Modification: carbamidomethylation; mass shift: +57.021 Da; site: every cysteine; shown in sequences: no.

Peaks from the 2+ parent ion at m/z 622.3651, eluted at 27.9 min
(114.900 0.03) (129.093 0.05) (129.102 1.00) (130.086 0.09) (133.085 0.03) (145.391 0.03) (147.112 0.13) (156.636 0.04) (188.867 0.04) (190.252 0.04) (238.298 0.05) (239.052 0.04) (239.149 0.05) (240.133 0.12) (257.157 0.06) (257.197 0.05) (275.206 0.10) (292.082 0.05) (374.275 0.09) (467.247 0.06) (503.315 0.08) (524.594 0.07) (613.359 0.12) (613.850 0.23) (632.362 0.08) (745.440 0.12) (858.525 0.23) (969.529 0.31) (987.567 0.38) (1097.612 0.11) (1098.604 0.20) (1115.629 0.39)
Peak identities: 129.102 (y1-H2O) | 130.086 (y1-NH3) | 147.112 (y1) | 239.149 (b2-H2O) | 240.133 (b2-NH3) | 257.157 (b2) | 257.197 (y2-H2O) | 275.206 (y2) | 374.275 (y3) | 503.315 (y4) | 613.359 (p-H2O 2+) | 613.850 (p-NH3 2+) | 632.362 (y5) | 745.440 (y6) | 858.525 (y7) | 969.529 (b8) | 987.567 (y8) | 1097.612 (b9) | 1098.604 (y9-NH3) | 1115.629 (y9)
Leading candidate: KQELLEEVKK (99%)
Modifications: none | Monoisotopic mass: 1242.7184 Da | Error: -2.2 ppm | Share of listed intensity explained: 88% | Backbone bonds with an ion: 9 of 9 | Species: Homo sapiens | Precursor neutral mass: 1242.716 Da

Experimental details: Origin (species): Homo sapiens. Ion dissociation was performed by HCD.